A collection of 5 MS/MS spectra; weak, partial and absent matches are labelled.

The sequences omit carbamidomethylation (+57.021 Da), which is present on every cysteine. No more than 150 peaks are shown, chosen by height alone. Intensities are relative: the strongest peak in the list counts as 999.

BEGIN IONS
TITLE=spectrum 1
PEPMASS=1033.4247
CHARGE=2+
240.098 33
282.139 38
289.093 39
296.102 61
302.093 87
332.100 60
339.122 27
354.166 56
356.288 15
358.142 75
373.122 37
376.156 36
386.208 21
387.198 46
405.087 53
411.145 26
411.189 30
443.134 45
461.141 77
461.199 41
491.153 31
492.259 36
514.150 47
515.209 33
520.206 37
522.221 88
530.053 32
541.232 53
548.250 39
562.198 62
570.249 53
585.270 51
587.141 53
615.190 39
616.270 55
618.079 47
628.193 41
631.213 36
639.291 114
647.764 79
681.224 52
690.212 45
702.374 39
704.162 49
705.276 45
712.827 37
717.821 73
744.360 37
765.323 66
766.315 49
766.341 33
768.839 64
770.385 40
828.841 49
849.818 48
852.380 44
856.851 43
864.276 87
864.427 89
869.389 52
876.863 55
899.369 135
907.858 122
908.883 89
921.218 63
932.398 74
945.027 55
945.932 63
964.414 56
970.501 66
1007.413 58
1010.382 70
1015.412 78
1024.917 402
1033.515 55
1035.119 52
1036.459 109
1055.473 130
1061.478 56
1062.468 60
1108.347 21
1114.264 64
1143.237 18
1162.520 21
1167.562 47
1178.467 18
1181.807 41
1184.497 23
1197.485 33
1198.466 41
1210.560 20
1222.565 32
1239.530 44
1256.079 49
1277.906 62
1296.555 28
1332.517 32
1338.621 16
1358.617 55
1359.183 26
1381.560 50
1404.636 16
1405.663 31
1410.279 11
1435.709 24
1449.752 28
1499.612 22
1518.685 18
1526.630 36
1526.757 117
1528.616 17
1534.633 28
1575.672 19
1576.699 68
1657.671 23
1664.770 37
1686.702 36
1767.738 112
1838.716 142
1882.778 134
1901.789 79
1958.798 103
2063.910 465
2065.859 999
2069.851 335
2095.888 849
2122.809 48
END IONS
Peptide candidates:
  DSCQGDSGGPHVTEVEGTSF | 50%
Fragment ions: prec-NH3++ at 1024.917 | b19-H2O at 1882.778 | y6 at 639.291 | y5-H2O at 522.221 | b9 at 864.276 | y18++ at 932.398 | y3 at 354.166 | y8 at 869.389 | b14-H2O++ at 705.276 | y17++ at 852.380 | b17++ at 856.851 | b15 at 1526.630 | y17-NH3 at 1686.702 | b4 at 491.153 | y4 at 411.189 | y16 at 1575.672 | y15 at 1518.685

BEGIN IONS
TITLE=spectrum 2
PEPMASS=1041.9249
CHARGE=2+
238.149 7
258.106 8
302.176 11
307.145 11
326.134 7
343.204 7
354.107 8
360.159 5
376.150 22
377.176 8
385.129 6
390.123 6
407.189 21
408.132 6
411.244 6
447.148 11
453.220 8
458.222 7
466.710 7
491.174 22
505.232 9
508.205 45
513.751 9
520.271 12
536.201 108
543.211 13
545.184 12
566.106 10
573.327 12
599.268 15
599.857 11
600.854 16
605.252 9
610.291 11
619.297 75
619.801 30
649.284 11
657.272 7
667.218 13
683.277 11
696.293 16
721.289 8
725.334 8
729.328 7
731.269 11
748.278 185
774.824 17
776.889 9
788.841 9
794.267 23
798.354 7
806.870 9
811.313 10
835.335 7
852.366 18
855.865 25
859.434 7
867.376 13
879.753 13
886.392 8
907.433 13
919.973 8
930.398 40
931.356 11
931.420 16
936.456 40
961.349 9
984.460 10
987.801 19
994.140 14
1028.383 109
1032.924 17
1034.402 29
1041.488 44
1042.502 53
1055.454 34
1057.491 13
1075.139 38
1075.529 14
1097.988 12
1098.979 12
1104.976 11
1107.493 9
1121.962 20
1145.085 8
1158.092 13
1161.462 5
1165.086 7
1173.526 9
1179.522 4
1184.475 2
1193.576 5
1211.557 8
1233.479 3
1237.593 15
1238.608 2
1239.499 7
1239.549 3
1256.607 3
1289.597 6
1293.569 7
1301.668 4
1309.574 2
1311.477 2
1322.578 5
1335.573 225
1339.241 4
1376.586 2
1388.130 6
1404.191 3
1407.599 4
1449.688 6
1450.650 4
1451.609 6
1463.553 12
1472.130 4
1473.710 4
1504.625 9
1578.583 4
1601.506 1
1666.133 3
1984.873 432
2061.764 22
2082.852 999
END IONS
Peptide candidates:
  GAEDYPDPPIPHS(ph)YSSDR | 25%
  GAEDYPDPPIPHSYS(ph)SDR | 25%
  GAEDYPDPPIPHSYSS(ph)DR | 20%
The fragments leave the site open.
Fragment ions (first sequence): prec at 2082.852 | y11 at 1335.573 | b7 at 748.278 | y8 at 1028.383 | b5 at 536.201 | y11-H3PO4++ at 619.297 | a5 at 508.205 | y8-H3PO4 at 930.398 | b10 at 1055.454 | y11-H3PO4++ iso1 at 619.801 | y14++ at 855.865 | y6 at 794.267 | internal DYP at 376.150 | internal DYPD at 491.174 | prec-H2O++ at 1032.924 | y6-H3PO4 at 696.293 | y11-H3PO4 at 1237.593 | y14-H3PO4++ at 806.870 | y13-H3PO4++ at 725.334 | y3 at 377.176 | b3 at 258.106 | y13-H3PO4 at 1449.688 | b12 at 1289.597

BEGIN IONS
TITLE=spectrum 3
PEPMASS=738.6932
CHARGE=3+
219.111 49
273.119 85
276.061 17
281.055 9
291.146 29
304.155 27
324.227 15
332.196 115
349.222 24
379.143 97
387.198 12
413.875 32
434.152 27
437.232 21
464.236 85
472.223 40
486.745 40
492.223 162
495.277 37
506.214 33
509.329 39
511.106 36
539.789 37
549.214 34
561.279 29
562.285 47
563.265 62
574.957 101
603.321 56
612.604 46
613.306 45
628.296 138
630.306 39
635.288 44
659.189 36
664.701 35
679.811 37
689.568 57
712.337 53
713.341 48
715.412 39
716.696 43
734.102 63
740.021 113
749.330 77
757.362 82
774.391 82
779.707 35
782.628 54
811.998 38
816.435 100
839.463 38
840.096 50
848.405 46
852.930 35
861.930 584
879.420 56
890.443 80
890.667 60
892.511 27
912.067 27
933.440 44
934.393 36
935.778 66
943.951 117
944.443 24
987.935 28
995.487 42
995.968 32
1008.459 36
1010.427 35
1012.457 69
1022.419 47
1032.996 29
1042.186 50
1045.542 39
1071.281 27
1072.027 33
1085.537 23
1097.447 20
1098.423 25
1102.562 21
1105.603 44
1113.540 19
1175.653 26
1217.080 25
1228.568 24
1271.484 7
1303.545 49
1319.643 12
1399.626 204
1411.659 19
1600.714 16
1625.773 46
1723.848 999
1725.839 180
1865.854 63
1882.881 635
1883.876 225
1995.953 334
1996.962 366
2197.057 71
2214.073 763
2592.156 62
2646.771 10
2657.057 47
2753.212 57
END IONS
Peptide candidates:
  AFLCPLICHN(deam)GGVCVKPDR | 85%
Share of listed intensity explained: 38% | Order taken from the database: C8-G12, V15-K16, P17-R19
Fragment ions: y16 at 1882.881 | y15++ at 861.930 | y17 iso1 at 1996.962 | y17 at 1995.953 | y16 iso1 at 1883.876 | y12 at 1399.626 | b4 at 492.223 | y16+++ at 628.296 | b3 at 332.196 | y2-NH3 at 273.119 | y6 at 774.391 | y6-NH3 at 757.362 | y16-NH3 at 1865.854 | b13-NH3++ at 712.337 | b2 at 219.111 | y14 at 1625.773 | y16-NH3++ at 933.440 | y15-H2O++ at 852.930 | y18++ at 1072.027 | y7++ at 437.232 | b14 at 1600.714 | internal PLI at 324.227 | y3 at 387.198

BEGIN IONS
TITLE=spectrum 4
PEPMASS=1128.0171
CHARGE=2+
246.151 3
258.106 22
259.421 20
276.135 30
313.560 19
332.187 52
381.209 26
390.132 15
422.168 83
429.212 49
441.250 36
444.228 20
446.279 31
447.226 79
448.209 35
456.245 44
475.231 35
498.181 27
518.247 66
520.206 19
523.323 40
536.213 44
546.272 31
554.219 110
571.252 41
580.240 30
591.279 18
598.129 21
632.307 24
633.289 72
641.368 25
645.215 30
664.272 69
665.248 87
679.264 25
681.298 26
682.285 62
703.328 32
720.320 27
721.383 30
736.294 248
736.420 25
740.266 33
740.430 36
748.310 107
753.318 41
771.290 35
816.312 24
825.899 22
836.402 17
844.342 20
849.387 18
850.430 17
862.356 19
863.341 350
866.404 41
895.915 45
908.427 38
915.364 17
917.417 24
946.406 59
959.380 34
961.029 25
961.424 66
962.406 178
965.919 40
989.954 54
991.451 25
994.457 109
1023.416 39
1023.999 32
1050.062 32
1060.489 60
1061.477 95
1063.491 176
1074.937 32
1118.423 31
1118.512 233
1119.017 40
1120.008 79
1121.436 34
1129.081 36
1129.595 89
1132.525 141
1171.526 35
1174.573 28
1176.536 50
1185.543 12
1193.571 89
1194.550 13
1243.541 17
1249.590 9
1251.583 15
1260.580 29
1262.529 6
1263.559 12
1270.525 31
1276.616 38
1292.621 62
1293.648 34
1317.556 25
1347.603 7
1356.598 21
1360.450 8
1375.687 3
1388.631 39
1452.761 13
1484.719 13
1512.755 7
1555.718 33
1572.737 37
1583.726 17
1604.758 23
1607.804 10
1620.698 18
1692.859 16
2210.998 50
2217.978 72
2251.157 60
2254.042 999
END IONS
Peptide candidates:
  QFYDQALQQAVVDDDAN(deam)NAK with an M+1 precursor | 90%
Share of listed intensity explained: 63% | Order taken from the database: N18-K20
Fragment ions: prec at 2254.042 | y8 at 863.341 | b6-NH3 at 736.294 | prec-H2O++ at 1118.512 | y9 at 962.406 | y19++ at 1063.491 | y11 at 1132.525 | b4 at 554.219 | b8 at 994.457 | y7 at 748.310 | y10 at 1061.477 | b10 at 1193.571 | b5-NH3 at 665.248 | b3-NH3 at 422.168 | y4 at 447.226 | y6 at 633.289 | b5-H2O at 664.272 | y5 at 518.247 | b5 at 682.285 | b11 at 1292.621 | y18++ at 989.954 | y3 at 332.187 | b10-NH3 at 1176.536 | y4-H2O at 429.212 | b4-H2O at 536.213 | b6 at 753.318 | b7 at 866.404 | prec-H2O++ iso1 at 1119.017 | y13 at 1388.631 | y17++ at 908.427 | y15 at 1572.737 | y15-NH3 at 1555.718 | b2 at 276.135 | y12 at 1260.580 | b7-NH3 at 849.387 | y12-NH3 at 1243.541

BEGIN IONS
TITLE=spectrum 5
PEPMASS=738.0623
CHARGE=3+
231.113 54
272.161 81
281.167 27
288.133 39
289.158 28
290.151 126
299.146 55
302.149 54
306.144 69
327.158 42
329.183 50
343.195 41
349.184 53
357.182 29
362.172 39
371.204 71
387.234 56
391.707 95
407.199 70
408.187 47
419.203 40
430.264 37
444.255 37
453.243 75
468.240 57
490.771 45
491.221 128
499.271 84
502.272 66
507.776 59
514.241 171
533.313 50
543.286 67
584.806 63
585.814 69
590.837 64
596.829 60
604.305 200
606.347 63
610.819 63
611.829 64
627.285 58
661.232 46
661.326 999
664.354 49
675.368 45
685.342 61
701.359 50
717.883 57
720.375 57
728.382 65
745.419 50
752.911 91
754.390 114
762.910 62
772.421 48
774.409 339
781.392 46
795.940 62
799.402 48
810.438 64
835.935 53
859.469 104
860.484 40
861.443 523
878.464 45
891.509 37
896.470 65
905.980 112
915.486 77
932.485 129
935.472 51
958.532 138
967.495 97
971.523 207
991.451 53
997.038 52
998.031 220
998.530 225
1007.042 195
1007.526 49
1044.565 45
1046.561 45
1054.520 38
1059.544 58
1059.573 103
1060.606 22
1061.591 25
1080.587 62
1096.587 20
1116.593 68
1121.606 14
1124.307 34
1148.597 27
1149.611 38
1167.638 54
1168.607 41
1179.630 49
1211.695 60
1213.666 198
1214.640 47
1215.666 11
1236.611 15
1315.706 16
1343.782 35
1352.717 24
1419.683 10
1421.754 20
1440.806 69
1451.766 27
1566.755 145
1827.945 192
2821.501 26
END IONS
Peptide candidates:
  SLALGTFAHTPALASLGLSNN(deam)R | 65%
  SLALGTFAHTPALASLGLSN(deam)NR | 35%
The fragments leave the site open.
Fragment ions (first sequence): y6 at 661.326 | y8 at 861.443 | y7 at 774.409 | y20-NH3++ iso1 at 998.530 | y20-NH3++ at 998.031 | y5 at 604.305 | y12 at 1213.666 | y18 at 1827.945 | y9 at 932.485 | y4 at 491.221 | y2 at 290.151 | y15-H2O++ at 752.911 | b3 at 272.161 | internal GTF at 306.144 | y11 at 1116.593 | b17-H2O++ at 795.940 | y14-NH3++ at 717.883 | b12 at 1167.638 | internal ASLG at 329.183 | internal ALGT at 343.195 | internal GTF-H2O at 288.133 | b12-H2O at 1149.611 | y14 at 1451.766 | b11 at 1096.587

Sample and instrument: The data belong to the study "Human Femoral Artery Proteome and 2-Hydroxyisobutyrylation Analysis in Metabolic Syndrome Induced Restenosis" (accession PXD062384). Species: Homo sapiens. For digestion, trypsin was used. Tandem mass spectra were obtained on timsTOF Pro. These are deconvoluted peaks, so an ion of higher charge, the precursor included, can appear at its 1+ m/z.